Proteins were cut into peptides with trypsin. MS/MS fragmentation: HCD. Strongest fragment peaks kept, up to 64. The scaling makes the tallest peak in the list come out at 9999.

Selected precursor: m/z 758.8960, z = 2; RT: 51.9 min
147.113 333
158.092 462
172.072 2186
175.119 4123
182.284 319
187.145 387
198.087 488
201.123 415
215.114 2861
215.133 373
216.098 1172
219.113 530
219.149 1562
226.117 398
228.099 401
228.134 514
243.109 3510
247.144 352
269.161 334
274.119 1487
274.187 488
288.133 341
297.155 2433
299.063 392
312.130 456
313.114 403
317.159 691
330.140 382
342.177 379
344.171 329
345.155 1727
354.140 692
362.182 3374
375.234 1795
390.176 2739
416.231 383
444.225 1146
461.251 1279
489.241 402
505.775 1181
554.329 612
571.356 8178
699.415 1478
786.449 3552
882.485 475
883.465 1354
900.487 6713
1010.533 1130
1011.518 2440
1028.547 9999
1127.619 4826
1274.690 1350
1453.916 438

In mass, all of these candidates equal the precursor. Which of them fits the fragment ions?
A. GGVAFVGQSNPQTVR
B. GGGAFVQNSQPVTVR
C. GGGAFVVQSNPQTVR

Answer: B

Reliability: high
Ions assigned: y1 (175.119), y2 (274.187), y3 (375.234), y5 (571.356), y6 (699.415), y7 (786.449), y8 (900.487), y9 (1028.547), y10 (1127.619), y11 (1274.690), b3 (172.072), b4 (243.109), b5 (390.176), b6 (489.241), y1-NH3 (158.092), y5-NH3 (554.329), y8-H2O (882.485), y8-NH3 (883.465), y9-H2O (1010.533), y9-NH3 (1011.518), y9-H2O++ (505.775), a4 (215.114), a5 (362.182), a6 (461.251), internal SQ-H2O (198.087), internal VT (201.123), internal SQ (216.098), internal AF (219.113), internal FV-CO (219.149), internal QP (226.117), internal VQ (228.134), internal FV (247.144), internal QNS-H2O (312.130), internal QNS (330.140), internal VQN (342.177)